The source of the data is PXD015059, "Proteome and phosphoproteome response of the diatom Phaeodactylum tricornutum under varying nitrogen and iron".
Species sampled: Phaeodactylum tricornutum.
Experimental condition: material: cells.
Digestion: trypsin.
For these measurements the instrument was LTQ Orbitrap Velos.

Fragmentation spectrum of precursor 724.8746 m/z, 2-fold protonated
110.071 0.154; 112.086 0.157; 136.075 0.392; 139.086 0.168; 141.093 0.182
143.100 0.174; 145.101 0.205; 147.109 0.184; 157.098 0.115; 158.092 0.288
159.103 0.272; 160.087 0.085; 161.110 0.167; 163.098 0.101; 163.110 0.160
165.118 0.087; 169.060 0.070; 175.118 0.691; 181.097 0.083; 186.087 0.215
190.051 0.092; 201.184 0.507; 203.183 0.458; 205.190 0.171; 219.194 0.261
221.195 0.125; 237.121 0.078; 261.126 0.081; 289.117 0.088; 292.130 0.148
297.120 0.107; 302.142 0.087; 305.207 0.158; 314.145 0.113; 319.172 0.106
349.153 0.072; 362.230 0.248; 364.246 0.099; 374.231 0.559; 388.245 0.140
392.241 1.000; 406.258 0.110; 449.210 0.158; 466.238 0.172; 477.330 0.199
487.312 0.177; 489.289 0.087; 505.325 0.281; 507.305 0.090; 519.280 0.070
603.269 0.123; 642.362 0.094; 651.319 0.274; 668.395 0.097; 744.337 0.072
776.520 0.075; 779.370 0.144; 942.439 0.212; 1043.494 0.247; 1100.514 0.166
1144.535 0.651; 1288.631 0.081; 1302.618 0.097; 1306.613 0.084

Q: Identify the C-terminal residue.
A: R (arginine).

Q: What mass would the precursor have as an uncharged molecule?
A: The m/z less the proton mass (1.00728), all multiplied by 2, is 1447.735 Da.

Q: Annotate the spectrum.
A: 175.12 = y1+ +R, 319.17 = y3+ +GS, 466.24 = y4+ +F, 651.32 = y6+ +GQ, 779.37 = y7+ +Q, 942.44 = y8+ +Y, 1043.49 = y9+ +T, 406.26 = b1+ +(+304.21)-T, 507.31 = b2+ +T, 158.09 = y1-NH3+, 302.14 = y3-NH3+, 449.21 = y4-NH3+, 292.13 = internal-FGS, 314.15 = internal-QGQ, 112.09 = Imm-R-NH3, 136.08 = Imm-Y

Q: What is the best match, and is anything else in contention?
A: (+304.21)-TTYQGQFGSR
Probability correct: 99%

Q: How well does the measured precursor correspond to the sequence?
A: Using the theoretical m/z of 724.8754, one obtains an error of -1.1 ppm.

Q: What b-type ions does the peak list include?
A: b1 and b2.

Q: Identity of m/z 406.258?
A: m/z 406.258, ion b1+, the first residue (T), charge 1+.

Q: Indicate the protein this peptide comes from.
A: Uncharacterized protein (PHATRDRAFT_19901, B7FXQ3), residues 654 to 663.